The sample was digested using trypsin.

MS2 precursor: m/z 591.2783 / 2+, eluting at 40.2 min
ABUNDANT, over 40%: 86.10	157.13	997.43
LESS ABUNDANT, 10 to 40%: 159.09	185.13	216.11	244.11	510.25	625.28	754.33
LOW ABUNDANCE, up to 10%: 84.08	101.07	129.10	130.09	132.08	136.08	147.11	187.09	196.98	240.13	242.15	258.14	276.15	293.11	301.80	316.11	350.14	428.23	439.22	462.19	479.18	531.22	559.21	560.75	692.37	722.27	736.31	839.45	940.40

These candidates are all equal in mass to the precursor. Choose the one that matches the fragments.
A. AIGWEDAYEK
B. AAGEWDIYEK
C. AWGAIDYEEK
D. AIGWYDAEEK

The peptide is AIGWEDAYEK (A). The counts of b and y ions that match are 11 for A, 3 for B, 2 for C and 8 for D.

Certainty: 0.99
Fragment ions: 147.11 = y1, 276.15 = y2, 439.22 = y3, 510.25 = y4, 625.28 = y5, 754.33 = y6, 940.40 = y7, 997.43 = y8, 185.13 = b2, 242.15 = b3, 428.23 = b4, 129.10 = y1-H2O, 130.09 = y1-NH3, 258.14 = y2-H2O, 736.31 = y6-H2O, 462.19 = y7-NH3++, 157.13 = a2, 216.11 = int(GW-CO), 244.11 = int(GW), 293.11 = int(YE), 316.11 = int(EDA), 350.14 = int(DAY), 479.18 = int(EDAY), 84.08 = imm. K-NH3, 86.10 = imm. L/I, 136.08 = imm. Y, 159.09 = imm. W